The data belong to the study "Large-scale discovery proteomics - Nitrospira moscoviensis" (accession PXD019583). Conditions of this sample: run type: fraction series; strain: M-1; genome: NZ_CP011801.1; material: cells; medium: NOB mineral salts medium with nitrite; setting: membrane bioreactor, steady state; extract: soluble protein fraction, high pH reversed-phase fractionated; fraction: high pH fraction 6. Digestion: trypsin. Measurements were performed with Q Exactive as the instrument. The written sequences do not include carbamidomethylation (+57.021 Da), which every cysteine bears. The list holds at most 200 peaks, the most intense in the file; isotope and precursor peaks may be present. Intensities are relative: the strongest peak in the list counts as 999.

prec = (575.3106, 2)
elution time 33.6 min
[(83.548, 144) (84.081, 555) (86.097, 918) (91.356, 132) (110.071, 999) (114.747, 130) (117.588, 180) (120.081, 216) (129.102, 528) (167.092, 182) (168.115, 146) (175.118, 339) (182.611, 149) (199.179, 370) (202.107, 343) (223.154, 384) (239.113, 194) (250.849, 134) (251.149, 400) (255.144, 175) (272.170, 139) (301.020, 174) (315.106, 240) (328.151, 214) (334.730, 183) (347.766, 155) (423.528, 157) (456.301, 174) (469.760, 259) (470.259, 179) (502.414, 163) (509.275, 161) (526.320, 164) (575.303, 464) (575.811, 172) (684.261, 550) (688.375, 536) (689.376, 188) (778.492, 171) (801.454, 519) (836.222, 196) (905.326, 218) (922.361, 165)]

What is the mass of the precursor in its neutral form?
1148.607 Da, the result of (m/z minus 1.00728) times 2.

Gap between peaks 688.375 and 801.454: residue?
A gap of 113.079 fits leucine or isoleucine (L/I), residue mass 113.084.

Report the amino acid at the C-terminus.
Arginine (R).

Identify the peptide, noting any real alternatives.
NPHLMTLAPR
Confidence in the match: confident

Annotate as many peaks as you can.
86.097 = Imm-L/I, 110.071 = Imm-H, 175.118 = y1, 255.144 = y2-NH3, 272.170 = y2, 456.301 = y4, 469.760 = y8^2+, 470.259 = y8^2+ isotope, 509.275 = y9-H2O^2+, 688.375 = y6, 689.376 = y6 isotope, 801.454 = y7

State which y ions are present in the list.
y1, y2, y4, y6, y7 and y8.

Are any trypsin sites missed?
The peptide contains none.

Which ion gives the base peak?
m/z 110.071: Imm-H, the immonium ion of histidine.